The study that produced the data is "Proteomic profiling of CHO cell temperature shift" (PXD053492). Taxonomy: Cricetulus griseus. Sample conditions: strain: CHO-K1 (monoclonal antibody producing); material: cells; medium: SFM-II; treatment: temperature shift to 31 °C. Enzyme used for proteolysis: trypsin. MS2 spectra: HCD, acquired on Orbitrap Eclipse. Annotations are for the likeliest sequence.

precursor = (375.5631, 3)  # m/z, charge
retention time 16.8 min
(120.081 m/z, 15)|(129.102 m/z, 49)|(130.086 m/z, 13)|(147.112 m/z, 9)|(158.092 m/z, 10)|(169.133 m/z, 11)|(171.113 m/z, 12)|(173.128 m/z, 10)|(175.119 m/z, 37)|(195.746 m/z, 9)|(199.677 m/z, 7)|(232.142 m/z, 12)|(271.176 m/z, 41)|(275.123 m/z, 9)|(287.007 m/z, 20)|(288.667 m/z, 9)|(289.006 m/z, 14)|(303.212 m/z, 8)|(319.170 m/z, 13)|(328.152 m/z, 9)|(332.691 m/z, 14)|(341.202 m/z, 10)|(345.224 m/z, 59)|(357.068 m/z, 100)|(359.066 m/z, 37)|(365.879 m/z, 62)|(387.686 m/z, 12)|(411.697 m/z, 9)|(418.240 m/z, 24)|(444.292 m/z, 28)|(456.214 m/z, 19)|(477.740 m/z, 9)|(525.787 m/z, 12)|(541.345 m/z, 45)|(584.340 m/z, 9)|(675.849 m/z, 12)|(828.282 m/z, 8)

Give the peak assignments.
{"175.12": "y(1)", "345.22": "y(3)", "444.29": "y(4)", "541.35": "y(5)", "271.18": "y(5)^2+", "129.10": "b(2)^2+", "584.34": "b(5)", "341.20": "b(6)^2+", "158.09": "y(1)-17", "332.69": "b(6)-17^2+", "328.15": "int(PTE)"}

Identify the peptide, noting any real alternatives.
1. KKPTEPVAVR (0.99)

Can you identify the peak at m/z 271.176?
m/z 271.176 represents y(5)^2+, namely the last 5 residues (PVAVR), charge 2+.

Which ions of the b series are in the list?
b2, b5 and b6.

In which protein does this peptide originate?
Putative small subunit processome component 20 like protein (H671_1g1908, A0A061IKS1), residues 2515 to 2524 (shared; other genes: 1).

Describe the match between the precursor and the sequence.
Compared with the calculated m/z (375.5644), the error amounts to -3.4 ppm.